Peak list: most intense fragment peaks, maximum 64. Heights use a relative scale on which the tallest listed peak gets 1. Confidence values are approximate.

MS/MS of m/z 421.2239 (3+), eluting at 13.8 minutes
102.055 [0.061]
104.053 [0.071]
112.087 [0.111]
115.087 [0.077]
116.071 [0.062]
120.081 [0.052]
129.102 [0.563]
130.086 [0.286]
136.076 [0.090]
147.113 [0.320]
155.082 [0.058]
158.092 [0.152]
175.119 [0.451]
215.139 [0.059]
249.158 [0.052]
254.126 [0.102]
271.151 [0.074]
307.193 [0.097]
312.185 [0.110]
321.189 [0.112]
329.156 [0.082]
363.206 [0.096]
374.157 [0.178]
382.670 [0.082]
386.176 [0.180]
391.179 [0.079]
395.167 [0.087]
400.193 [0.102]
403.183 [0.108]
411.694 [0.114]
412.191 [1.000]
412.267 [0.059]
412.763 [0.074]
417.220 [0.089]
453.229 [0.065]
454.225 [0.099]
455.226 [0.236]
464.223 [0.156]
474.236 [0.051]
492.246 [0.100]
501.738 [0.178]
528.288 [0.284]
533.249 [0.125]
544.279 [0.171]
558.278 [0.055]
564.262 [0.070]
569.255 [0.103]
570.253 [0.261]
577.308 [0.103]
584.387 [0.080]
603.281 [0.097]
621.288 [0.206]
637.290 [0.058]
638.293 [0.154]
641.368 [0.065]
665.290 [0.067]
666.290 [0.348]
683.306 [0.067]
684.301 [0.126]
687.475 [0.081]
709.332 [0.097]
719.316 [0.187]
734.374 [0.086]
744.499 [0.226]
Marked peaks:
102.055,imm E
112.087,imm R-17
129.102,y1-18
130.086,y1-17
147.113,y1
312.185,b6-18^2
321.189,b6^2
329.156,b3
363.206,y3
400.193,b4
474.236,y4-18
492.246,y4
501.738,b9^2
528.288,b5
558.278,b10^2
603.281,y5-18
621.288,y5
641.368,b6
734.374,y6
Leading candidate: GDRAKLEECLK
Probability correct: 0.99
Next best: none
Precursor mass error: +0.2 ppm; Protein: Tetratricopeptide repeat protein (Amuc_0965, B2UQR2); Protein's organism: Akkermansia muciniphila; Order not shown by the fragments: G1-R3

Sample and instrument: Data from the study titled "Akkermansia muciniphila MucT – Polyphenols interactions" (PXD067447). Origin (species): Akkermansia muciniphila ATCC BAA-835. Sample conditions: strain: MucT (ATCC BAA-835); material: cells; medium: basal medium; treatment: vehicle control; time: 21 h. Protease used: trypsin. Instrument: Orbitrap Exploris 480, HCD.